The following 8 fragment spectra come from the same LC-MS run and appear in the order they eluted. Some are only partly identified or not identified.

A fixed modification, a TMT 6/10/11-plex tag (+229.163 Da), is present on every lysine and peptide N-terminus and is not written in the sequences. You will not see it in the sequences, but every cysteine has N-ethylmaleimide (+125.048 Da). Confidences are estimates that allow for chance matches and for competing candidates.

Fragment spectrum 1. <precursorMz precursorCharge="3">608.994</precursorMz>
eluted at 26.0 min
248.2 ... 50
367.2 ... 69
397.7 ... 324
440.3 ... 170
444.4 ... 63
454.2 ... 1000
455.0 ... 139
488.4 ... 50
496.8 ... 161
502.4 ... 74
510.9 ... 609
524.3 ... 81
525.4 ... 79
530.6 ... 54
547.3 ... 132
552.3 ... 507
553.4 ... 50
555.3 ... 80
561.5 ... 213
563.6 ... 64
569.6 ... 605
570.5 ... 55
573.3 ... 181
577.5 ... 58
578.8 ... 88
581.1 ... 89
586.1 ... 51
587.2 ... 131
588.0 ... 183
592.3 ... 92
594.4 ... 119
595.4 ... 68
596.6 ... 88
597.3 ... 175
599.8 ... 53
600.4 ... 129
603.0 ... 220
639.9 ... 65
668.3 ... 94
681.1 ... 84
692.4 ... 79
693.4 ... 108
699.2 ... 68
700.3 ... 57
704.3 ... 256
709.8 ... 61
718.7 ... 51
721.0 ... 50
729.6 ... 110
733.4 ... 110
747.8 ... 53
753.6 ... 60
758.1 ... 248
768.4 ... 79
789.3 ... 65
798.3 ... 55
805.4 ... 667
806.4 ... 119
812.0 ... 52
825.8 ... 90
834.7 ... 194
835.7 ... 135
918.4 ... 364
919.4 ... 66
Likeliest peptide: HQGQNLLTMT[Formyl]TAPR, probability 55%; alternatively HQGQNLLTMTT[Formyl]APR, probability 30%
Neutral mass: 1823.960 Da
Explained peaks, taking the likeliest candidate: 454.2 is b6²⁺; 805.4 is y7; 510.9 is b7²⁺; 552.3 is b3; 918.4 is y8; 397.7 is b5²⁺; 704.3 is y6; 603.0 is parent-H2O³⁺; 561.5 is b8²⁺; 573.3 is y5; 806.4 is y7 13C; 825.8 is b13²⁺; 524.3 is a3; 555.3 is y5-H2O; 367.2 is b1; 919.4 is y8 13C; 444.4 is y4; 248.2 is b2²⁺; 553.4 is b3 13C

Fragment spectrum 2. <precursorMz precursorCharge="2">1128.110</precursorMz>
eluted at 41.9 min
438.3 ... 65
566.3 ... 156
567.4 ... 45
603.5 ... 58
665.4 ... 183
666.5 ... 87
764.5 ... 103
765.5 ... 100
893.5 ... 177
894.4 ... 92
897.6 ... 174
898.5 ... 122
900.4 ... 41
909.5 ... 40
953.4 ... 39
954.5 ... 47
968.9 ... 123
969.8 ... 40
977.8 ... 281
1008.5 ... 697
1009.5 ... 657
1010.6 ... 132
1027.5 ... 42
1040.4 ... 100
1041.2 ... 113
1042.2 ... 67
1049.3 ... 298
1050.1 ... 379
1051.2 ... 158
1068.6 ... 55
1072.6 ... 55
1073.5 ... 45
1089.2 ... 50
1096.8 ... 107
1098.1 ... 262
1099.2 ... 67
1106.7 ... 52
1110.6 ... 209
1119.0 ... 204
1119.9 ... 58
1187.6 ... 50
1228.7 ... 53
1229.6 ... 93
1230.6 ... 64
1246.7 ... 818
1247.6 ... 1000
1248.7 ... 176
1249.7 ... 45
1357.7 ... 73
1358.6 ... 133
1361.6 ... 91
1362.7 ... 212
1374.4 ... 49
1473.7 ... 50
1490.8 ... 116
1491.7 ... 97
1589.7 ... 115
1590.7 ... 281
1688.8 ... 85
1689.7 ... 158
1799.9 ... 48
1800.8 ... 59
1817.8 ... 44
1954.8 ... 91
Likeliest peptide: AHQVVEDGYEFFAKR at M+1, probability 99%
PTMs: only the fixed ones | Molecular formula: C98[13C]8H158N24[15N]2O28 | Bond coverage: 9 of 14 | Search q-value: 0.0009 | Neutral mass: 2254.205 Da (M+1 peak) | Residues whose order the peaks leave open: G8-E10, A13-R15
Explained peaks: 1246.7 is y8; 1008.5 is b7; 977.8 is y14²⁺; 665.4 is b4; 893.5 is b6; 897.6 is y5; 566.3 is b3; 898.5 is y5 13C; 1490.8 is y10; 1589.7 is y11; 764.5 is b5; 1491.7 is y10 13C; 1229.6 is y8-NH3; 894.4 is b6 13C; 1361.6 is y9; 666.5 is b4 13C; 1688.8 is y12; 1357.7 is b10; 438.3 is b2; 1230.6 is y8-NH3 13C; 1800.8 is y13-NH3 13C; 603.5 is y3; 1473.7 is y10-NH3; 1799.9 is y13-NH3; 567.4 is b3 13C; 909.5 is y13²⁺

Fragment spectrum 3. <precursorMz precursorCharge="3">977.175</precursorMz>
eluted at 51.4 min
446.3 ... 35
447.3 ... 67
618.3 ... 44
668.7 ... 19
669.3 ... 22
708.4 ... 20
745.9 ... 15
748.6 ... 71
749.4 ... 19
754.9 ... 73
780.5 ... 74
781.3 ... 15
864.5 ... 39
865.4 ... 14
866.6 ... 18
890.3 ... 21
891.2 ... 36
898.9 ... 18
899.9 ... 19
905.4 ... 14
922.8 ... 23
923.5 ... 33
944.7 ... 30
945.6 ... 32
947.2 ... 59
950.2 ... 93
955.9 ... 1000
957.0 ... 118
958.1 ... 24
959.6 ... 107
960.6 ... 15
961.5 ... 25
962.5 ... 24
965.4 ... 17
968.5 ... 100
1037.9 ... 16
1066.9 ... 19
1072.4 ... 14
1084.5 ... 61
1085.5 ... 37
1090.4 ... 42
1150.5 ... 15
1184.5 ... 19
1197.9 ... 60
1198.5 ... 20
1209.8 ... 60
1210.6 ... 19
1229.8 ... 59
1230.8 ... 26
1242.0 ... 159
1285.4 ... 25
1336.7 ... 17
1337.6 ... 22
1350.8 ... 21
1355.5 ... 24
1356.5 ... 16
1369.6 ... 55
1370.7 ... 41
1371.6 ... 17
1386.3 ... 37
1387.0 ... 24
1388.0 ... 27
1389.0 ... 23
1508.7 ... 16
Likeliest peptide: LQPTWN[Deamidated]DLGDKYNSM[Oxidation]EDAK, probability 45%; alternatively LQPTWNDLGDKYNSM[Oxidation]EDAK at M+1, probability 10%
Neutral mass: 2928.503 Da
Explained peaks, taking the likeliest candidate: 1242.0 is b17²⁺; 780.5 is y9²⁺; 447.3 is y2; 864.5 is b11²⁺; 669.3 is b4

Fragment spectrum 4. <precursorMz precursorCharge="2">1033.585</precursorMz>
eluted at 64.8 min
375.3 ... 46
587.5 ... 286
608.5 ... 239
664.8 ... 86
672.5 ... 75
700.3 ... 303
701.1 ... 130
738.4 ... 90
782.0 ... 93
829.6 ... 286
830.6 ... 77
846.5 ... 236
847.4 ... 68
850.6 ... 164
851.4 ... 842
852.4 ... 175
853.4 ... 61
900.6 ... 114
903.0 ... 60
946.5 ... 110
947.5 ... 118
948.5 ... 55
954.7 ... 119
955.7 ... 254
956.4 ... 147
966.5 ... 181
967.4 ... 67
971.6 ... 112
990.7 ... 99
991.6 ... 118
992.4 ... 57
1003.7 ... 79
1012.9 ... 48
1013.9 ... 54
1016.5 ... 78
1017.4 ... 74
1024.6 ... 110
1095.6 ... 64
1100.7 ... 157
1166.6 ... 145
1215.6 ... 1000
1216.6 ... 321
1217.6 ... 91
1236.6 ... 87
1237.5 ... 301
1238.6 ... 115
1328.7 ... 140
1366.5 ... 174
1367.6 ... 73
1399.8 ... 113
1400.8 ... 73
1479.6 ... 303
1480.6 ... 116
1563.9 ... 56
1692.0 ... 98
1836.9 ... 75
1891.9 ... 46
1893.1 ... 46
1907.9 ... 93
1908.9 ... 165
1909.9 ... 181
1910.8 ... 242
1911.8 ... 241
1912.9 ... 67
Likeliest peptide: KLEAAEDIAYQ[Deamidated]LSR, probability 80%
Neutral mass: 2065.155 Da
Explained peaks: 1215.6 is b7; 851.4 is y7; 1216.6 is b7 13C; 1479.6 is y13; 700.3 is b2; 1237.5 is y11; 829.6 is b3; 587.5 is b1; 608.5 is b7²⁺; 846.5 is b11²⁺; 966.5 is y8; 852.4 is y7 13C; 1366.5 is y12; 1100.7 is b6; 1166.6 is y10; 1328.7 is b8; 954.7 is b5-NH3; 1480.6 is y13 13C; 1238.6 is y11 13C; 900.6 is b4; 1399.8 is b9; 971.6 is b5; 1024.6 is parent-H2O²⁺; 946.5 is b13²⁺; 1692.0 is b11; 782.0 is b10²⁺; 738.4 is y6; 664.8 is b8²⁺; 830.6 is b3 13C; 672.5 is a2; 1367.6 is y12 13C; 1400.8 is b9 13C; 967.4 is y8 13C; 1095.6 is y9; 903.0 is b12²⁺; 375.3 is y3; 1891.9 is b13

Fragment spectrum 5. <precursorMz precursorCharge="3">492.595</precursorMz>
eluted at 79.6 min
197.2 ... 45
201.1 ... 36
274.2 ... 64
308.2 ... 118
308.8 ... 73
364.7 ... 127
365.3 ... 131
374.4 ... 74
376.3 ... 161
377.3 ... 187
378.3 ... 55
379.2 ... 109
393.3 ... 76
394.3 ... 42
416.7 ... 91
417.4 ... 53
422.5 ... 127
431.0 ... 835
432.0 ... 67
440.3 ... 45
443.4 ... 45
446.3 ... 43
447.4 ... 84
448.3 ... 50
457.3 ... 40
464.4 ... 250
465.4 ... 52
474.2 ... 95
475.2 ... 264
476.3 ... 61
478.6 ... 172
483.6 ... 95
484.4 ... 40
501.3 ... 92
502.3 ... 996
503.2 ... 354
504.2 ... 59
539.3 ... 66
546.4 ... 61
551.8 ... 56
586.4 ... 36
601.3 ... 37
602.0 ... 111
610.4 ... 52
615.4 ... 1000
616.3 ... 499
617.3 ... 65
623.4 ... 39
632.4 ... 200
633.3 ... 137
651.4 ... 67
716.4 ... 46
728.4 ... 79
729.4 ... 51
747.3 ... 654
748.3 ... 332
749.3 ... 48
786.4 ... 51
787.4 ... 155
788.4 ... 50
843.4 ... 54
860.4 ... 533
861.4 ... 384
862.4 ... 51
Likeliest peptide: VDGMDILCVR at M+1, probability 99%
PTMs: only the fixed ones | Molecular formula: C60[13C]4H108N15[15N]O19S2 | Bond coverage: 6 of 9 | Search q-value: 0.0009 | Neutral mass: 1474.763 Da (M+1 peak) | Residues whose order the peaks leave open: V1-G3, V9-R10
Explained peaks: 615.4 is y4; 502.3 is y3; 431.0 is b6²⁺; 747.3 is b5; 860.4 is b6; 616.3 is y4 13C; 503.2 is y3 13C; 748.3 is b5 13C; 632.4 is b4; 364.7 is y5²⁺; 422.5 is y6²⁺; 308.2 is y4²⁺; 501.3 is b3; 728.4 is y5; 274.2 is y2; 843.4 is y6; 601.3 is b8²⁺

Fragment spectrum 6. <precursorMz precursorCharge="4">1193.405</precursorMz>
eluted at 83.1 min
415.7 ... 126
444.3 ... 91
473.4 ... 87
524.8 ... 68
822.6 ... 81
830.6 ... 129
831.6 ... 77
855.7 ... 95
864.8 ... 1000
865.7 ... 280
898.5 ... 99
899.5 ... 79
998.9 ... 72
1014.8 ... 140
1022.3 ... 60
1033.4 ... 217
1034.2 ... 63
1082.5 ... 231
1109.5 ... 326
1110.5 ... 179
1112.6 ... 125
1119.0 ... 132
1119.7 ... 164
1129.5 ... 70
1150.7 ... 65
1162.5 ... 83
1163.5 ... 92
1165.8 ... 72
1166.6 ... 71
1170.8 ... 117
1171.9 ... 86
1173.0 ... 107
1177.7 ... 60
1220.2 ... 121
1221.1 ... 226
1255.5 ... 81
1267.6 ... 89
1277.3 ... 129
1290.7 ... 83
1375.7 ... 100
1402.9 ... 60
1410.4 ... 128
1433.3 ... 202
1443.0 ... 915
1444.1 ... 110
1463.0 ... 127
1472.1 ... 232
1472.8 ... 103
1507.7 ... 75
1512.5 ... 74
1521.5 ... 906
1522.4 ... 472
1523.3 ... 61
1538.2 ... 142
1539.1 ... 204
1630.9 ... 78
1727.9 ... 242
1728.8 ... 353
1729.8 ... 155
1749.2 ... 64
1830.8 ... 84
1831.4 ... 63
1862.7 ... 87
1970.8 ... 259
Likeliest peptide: TLPPAISAEPSITLSKGDSDNSSSQVPPMLQDTDKPK at M+2, probability 75%; alternatively TLPPAISAEPSITLSKGDSDN[Deamidated]SSSQVPPMLQDTDKPK at M+1, probability 5%
Neutral mass: 4769.591 Da (M+2 peak)
Explained peaks, taking the likeliest candidate: 864.8 is y11²⁺; 1521.5 is b26²⁺; 1109.5 is b9; 1727.9 is y11; 1472.1 is b25²⁺; 1033.4 is b16²⁺; 1110.5 is b9 13C; 1119.0 is b18²⁺; 830.6 is y3; 1277.3 is b21²⁺; 1410.4 is y34³⁺; 1463.0 is b25-H2O²⁺; 415.7 is y3²⁺; 1220.2 is b20²⁺; 444.3 is b2; 473.4 is y2; 1830.8 is y28²⁺; 1162.5 is b19²⁺; 822.6 is b6; 1630.9 is y10; 831.6 is y3 13C; 1507.7 is b13; 1512.5 is b26-H2O²⁺; 1165.8 is y17²⁺; 1402.9 is y8

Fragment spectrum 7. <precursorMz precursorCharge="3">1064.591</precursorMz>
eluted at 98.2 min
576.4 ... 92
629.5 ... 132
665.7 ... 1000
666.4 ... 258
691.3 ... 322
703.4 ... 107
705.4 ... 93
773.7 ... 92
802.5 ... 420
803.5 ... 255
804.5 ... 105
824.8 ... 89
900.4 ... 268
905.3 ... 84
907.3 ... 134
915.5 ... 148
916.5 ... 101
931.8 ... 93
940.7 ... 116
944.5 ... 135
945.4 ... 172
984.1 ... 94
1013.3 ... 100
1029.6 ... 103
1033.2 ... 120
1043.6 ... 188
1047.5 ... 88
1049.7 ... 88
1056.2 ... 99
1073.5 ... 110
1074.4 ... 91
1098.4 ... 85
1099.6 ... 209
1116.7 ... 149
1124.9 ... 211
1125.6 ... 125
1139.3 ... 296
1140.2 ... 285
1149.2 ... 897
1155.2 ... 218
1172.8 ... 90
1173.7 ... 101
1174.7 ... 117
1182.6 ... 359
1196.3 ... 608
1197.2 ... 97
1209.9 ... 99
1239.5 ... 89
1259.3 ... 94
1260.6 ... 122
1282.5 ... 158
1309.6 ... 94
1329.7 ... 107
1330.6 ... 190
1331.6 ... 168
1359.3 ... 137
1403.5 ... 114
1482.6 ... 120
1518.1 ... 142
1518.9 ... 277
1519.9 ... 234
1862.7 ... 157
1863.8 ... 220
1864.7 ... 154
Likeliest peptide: SALQSIN[Deamidated]EWASQTTDGKLPEVTK, probability 95%
PTMs: deamidation on N7 | Molecular formula: C132[13C]12H234N31[15N]3O46 | Bond coverage: 10 of 22 | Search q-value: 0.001 | Neutral mass: 3190.751 Da | Residues whose order the peaks leave open: S1-Q4, S5-I6, W9-A10, S11-D15, G16-K17, V21-K23
Explained peaks: 665.7 is y8²⁺; 802.5 is y5; 1182.6 is y17²⁺; 1139.3 is b17²⁺; 803.5 is y5 13C; 1863.8 is b15 13C; 1124.9 is y16²⁺; 1330.6 is b10; 1331.6 is b10 13C; 1282.5 is y19²⁺; 1862.7 is b15; 915.5 is y6; 944.5 is b7; 629.5 is b4; 1073.5 is b8; 1329.7 is y8; 916.5 is y6 13C; 931.8 is y13²⁺ or b15²⁺; 705.4 is y4; 576.4 is y3; 773.7 is b12²⁺ or y10²⁺; 1074.4 is b8 13C

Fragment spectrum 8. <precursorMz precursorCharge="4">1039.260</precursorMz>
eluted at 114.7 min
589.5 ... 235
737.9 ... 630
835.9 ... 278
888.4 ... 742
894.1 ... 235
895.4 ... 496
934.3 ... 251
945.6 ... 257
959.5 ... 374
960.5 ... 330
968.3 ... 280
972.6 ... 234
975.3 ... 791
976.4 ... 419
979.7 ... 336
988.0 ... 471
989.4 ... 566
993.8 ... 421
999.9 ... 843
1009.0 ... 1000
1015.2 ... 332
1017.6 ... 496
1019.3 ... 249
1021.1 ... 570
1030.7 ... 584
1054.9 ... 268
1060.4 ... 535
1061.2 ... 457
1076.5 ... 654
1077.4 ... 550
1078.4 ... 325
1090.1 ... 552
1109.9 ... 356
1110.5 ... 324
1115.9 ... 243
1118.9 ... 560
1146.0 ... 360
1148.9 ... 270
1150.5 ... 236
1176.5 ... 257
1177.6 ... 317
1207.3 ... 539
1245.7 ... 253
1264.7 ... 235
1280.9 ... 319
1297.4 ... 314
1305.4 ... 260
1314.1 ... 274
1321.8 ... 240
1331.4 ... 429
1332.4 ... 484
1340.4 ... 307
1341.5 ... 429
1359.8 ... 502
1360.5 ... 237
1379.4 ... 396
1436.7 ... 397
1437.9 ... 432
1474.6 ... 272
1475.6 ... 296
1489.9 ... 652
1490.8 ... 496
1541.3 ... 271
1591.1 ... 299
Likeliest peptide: QTQFGGLNTPYPGGLNTPYPGGMTPGLMTPGTGELDMR at M+1, probability 45%; alternatively Q[Deamidated]TQFGGLNTPYPGGLNTPYPGGMTPGLMTPGTGELDMR, probability 10%
Neutral mass: 4153.011 Da (M+1 peak)
Explained peaks, taking the likeliest candidate: 975.3 is y9; 1076.5 is y10; 737.9 is y14²⁺; 1118.9 is b19²⁺; 1077.4 is y10 13C; 1207.3 is y11; 976.4 is y9 13C; 1436.7 is b11; 959.5 is y19²⁺; 1340.4 is b24²⁺; 1475.6 is y14 13C; 1474.6 is y14; 1176.5 is b9; 1360.5 is y13-NH3

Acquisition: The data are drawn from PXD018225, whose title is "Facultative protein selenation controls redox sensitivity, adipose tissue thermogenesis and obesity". The sample was taken from Mus musculus. Tissue homogenized with TCEP and iodoacetamide or NEM alkylation, LysC/trypsin digestion, C18 SPE; nanoLC C18 180 min gradient, data-dependent MS/MS on Orbitrap (Fusion/Velos), some experiments with TMT SPS-MS3 quantitation. Protease used: trypsin. Data were collected with CID fragmentation on LTQ Orbitrap Velos. Low-resolution MS/MS; allow 0.5 m/z on fragment masses.